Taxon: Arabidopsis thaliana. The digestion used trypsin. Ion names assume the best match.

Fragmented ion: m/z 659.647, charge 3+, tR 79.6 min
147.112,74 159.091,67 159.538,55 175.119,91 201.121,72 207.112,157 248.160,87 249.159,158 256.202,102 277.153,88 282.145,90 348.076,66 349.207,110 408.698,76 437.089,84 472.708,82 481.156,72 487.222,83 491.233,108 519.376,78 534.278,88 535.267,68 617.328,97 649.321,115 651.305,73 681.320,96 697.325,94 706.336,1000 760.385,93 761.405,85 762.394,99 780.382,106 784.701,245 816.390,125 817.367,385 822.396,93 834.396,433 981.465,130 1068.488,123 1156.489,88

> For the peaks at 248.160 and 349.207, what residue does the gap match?
The residue mass of threonine (T) is 101.048, which matches the gap of 101.047.

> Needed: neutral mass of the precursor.
Computed: 1975.919 Da. Method: (m/z − 1.00728) × 3.

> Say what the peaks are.
147.112 [y1], 248.160 [y2], 249.159 [a2], 277.153 [b2], 349.207 [y3], 408.698 [y8-18^2], 491.233 [y9^2], 534.278 [y5], 649.321 [y6], 681.320 [b5], 706.336 [y7], 780.382 [b6], 816.390 [y8-18], 817.367 [y8-17], 834.396 [y8], 981.465 [y9], 1068.488 [y10]

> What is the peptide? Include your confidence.
  LYQEFVESFQGDNATTK (high)

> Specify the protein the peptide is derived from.
Protein RRC1 (RRC1, Q9C5J3), residues 34 to 50; number of other genes with the same peptide: 1.